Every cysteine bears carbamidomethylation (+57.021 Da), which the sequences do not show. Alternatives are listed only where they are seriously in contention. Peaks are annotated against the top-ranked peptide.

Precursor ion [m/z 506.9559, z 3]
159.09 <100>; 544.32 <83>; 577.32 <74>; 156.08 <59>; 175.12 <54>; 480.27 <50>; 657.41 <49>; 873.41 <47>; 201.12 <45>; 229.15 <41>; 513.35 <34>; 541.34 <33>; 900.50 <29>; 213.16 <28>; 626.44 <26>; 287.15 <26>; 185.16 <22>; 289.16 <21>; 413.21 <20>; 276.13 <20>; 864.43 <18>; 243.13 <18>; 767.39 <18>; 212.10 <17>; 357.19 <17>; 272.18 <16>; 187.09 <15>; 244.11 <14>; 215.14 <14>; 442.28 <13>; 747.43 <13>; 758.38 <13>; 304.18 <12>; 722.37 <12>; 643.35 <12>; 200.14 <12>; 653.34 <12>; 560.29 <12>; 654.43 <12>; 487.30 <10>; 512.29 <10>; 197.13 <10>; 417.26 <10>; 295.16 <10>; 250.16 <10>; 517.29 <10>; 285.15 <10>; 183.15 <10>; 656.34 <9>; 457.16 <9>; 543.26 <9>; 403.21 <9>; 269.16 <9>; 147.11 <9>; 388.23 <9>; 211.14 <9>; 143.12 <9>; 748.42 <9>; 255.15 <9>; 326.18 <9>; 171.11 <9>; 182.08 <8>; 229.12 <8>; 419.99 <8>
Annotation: 175.12 is y1 +R, 480.27 is y4 +PAH, 577.32 is y5 +P, 289.16 is y5++, 747.43 is y7 +GI, 544.32 is y10++ +QLV, 171.11 is b2 +LG, 285.15 is b3 +N, 560.29 is b5 +FQ, 543.26 is b5-NH3, 656.34 is b6-NH3, 143.12 is a2, 403.21 is int. PPAH
What it could be: {"LGNFQLVGIPPAHR": 0.99}
Calculated monoisotopic mass: 1517.8467 Da; Precursor error: -0.5 ppm; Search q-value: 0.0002; Protein: Iron-sulfur cluster biogenesis chaperone, mitochondrial (MMYC01_204400, A0A175WA11); Residues: 491-504; Neutral mass: 1517.846 Da; Peptide ends: one end was not made by the enzyme; Order taken from the database: L1-G2, L6-V7, G8-I9, P11-H13

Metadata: Organism: Madurella mycetomatis. Mycelia grown 7 days in iron-deplete medium, ground in liquid nitrogen, SDS lysis, FASP tryptic digest; 250 ng peptides on Dionex RSLCnano with Q Exactive, 2 h 13 min gradient, Top15 DDA; Proteome Discoverer search. Experimental condition: strain: MM55; material: mycelia; treatment: iron limitation; time: 7 days; medium: iron-deplete yeast nitrogen base with glucose and glutamine, pH 6.5; extract: SDS lysate, FASP tryptic digest. enzyme=trypsin. For these measurements the instrument was Q Exactive and fragmentation was done by HCD.